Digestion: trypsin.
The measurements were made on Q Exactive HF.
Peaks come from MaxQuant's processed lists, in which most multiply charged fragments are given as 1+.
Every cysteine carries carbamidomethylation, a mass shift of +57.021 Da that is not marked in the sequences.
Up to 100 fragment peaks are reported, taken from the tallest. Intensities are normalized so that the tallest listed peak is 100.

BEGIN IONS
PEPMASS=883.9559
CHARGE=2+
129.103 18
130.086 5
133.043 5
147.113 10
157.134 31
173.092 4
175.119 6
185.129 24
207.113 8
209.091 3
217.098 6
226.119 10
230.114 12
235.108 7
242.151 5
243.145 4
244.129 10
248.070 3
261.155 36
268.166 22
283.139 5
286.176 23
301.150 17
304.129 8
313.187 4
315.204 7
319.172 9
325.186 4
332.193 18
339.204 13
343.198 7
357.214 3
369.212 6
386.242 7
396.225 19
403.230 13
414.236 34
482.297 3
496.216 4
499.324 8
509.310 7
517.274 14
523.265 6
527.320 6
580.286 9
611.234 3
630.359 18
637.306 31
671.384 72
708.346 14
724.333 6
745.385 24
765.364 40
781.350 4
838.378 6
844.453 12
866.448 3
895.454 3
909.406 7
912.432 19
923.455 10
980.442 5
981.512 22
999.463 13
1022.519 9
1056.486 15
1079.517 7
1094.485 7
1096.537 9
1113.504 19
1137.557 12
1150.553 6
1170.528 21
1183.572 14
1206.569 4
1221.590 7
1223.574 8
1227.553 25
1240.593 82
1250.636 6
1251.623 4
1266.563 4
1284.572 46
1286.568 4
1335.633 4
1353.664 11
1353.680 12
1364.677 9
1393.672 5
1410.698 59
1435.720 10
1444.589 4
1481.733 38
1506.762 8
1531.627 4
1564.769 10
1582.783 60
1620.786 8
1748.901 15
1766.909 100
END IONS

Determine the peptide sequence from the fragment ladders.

Converting the precursor at m/z 883.9559 (2+) to neutral mass gives 1765.897 Da.

y ladder, starting at 19.018 for water plus a proton, read from the C-terminus:
y1 147.113: +128.095 = K
y2 261.155: +114.042 = N
y3 332.193: +71.038 = A
y4 403.230: +71.037 = A
y5 517.274: +114.044 = N
y6 630.359: +113.085 = L/I
y7 745.385: +115.026 = D
y8 844.453: +99.068 = V
y9 981.512: +137.059 = H
y10 1096.537: +115.025 = D
y11 1183.572: +87.035 = S
y12 1240.593: +57.021 = G
y13 1353.680: +113.087 = L/I
y14 1410.698: +57.018 = G
y15 1481.733: +71.035 = A
y16 1582.783: +101.050 = T
From the last y ion up to MH+: 184.12 = a gap that fits A + L/I (order open)

Reading the b ions from the N-terminus, with a proton (1.007) as the start:
b2 185.129: +184.122 = a gap that fits A + L/I (order open)
b3 286.176: +101.047 = T
b4 357.214: +71.038 = A
b5 414.236: +57.022 = G
b6 527.320: +113.084 = L/I
b ion 923.455: +396.135 = a gap of unknown composition
b ion 1022.519: +99.064 = V
b ion 1137.557: +115.038 = D
b ion 1250.636: +113.079 = L/I
b ion 1364.677: +114.041 = N
b ion 1435.720: +71.043 = A
b ion 1506.762: +71.042 = A
b ion 1620.786: +114.024 = N
From the end of the b ladder to the whole peptide (MH+, less water): 128.11 = K

Combined: <184.122>TAGLGSDHVDLNAANK. These steps give only the mass of each gap. L = Leu or Ile.

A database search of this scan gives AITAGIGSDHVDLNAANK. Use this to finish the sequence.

- AI: calculated 184.121, observed 184.122
Total: 1765.896 Da calculated, 1765.897 Da from the precursor.

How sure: 0.99
Fragment assignments:
y(1): 147.113
y(2): 261.155
y(3): 332.193
y(4): 403.230
y(5): 517.274
y(6): 630.359
y(7): 745.385
y(8): 844.453
y(9): 981.512
y(10): 1096.537
y(11): 1183.572
y(12): 1240.593
y(13): 1353.680
y(14): 1410.698
y(15): 1481.733
y(16): 1582.783
b(2): 185.129
b(3): 286.176
b(4): 357.214
b(5): 414.236
b(6): 527.320
b(10): 923.455
b(11): 1022.519
b(12): 1137.557
b(13): 1250.636
b(14): 1364.677
b(15): 1435.720
b(16): 1506.762
b(17): 1620.786
y(1)-H2O: 129.103
y(1)-NH3: 130.086
y(2)-H2O: 243.145
y(2)-NH3: 244.129
y(10)-NH3: 1079.517
y(12)-NH3: 1223.574
y(14)-NH3: 1393.672
y(16)-H2O: 1564.769
b(3)-H2O: 268.166
b(4)-H2O: 339.204
b(5)-H2O: 396.225
b(6)-H2O: 509.310
a(2): 157.134
a(5): 386.242
a(6): 499.324
precursor: 1766.909
int(TA): 173.092
int(TAG): 230.114
int(AGI): 242.151
int(ITAG): 343.198